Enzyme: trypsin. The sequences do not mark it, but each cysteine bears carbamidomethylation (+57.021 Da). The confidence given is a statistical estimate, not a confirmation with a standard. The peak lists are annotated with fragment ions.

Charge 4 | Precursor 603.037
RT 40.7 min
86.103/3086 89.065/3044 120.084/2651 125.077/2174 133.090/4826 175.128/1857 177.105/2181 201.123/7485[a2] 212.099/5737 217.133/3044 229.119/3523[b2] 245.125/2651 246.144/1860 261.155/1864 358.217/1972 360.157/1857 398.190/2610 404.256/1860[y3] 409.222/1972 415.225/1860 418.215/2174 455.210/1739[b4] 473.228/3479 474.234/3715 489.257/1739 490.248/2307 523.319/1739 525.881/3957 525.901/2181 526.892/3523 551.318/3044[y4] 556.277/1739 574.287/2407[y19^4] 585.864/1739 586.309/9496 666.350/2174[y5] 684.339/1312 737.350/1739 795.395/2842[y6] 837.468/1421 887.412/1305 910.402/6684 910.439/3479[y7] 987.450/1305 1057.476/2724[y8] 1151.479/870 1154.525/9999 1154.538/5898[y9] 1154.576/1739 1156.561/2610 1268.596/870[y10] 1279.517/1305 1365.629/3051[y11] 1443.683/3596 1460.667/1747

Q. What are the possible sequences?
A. DIEPFLDTIPNPFDEDFTKR
Certainty: high
Other candidates: none